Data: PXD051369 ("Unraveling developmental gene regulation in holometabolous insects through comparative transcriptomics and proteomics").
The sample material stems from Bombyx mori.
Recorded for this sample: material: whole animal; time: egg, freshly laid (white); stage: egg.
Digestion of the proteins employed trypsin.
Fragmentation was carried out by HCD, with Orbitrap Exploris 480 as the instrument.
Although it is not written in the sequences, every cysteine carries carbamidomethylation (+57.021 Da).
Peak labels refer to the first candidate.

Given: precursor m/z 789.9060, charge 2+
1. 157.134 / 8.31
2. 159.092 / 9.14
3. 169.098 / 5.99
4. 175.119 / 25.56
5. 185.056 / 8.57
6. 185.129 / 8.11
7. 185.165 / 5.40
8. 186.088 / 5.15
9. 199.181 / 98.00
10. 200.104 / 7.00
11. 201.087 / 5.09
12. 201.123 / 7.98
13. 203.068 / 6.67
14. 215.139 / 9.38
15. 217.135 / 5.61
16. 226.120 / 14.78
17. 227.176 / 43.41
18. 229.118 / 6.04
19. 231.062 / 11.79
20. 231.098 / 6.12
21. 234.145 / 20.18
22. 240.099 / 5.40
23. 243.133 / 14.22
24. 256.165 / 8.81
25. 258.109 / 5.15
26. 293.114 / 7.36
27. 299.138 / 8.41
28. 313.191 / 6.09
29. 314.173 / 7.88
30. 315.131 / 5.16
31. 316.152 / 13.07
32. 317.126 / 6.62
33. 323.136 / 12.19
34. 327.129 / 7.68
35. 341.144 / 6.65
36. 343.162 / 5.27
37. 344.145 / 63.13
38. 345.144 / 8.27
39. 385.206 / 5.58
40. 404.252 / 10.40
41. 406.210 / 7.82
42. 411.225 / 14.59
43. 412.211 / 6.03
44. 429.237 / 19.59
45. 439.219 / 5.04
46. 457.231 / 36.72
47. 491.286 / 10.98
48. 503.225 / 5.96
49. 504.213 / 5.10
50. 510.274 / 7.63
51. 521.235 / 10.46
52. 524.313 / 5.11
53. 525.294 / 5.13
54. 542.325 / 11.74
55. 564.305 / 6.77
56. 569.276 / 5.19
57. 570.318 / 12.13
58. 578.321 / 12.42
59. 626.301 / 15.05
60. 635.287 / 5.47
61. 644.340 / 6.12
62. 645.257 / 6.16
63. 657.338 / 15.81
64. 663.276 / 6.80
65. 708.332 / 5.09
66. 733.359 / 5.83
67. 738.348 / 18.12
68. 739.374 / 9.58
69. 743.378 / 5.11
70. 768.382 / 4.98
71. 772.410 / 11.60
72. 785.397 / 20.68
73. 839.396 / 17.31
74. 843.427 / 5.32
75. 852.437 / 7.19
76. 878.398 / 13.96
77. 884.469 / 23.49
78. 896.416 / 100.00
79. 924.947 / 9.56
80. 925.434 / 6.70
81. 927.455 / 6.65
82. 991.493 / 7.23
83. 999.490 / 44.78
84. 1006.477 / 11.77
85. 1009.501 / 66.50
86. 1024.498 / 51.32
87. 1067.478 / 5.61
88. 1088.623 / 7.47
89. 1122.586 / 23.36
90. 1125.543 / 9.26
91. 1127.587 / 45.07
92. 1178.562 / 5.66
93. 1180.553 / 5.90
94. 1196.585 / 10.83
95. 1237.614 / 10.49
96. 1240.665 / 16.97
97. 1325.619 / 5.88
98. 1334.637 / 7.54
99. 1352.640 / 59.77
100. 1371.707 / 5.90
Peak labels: {"199.181": "a2", "201.123": "internal IS", "203.068": "internal DD-CO", "227.176": "b2", "229.118": "internal LD", "231.062": "internal DD", "234.145": "y2", "344.145": "internal LDD", "404.252": "y4", "429.237": "a4", "439.219": "b4-H2O", "457.231": "b4", "491.286": "y5", "570.318": "b5", "578.321": "y6", "733.359": "y14 2+", "738.348": "y7", "839.396": "y8", "896.416": "y9", "991.493": "y10-H2O", "1009.501": "y10", "1122.586": "y11", "1237.614": "y12", "1334.637": "y13-H2O", "1352.640": "y13"}
Sequence: ILDDILGTCSSGISK
Confidence in the match: 99%
Formula: C66H115N17O25S
Precursor error: +0.2 ppm
Cleavages seen: 12 of 14
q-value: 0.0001
Precursor neutral mass: 1577.797 Da
Likely also present: AALEATPGMIGYGMAK/2 at m/z 790.89, with b3 256.165, y4 406.210, y5 569.276, y6 626.301, y10 1024.498, y11 1125.543, y12 1196.585, y13 1325.619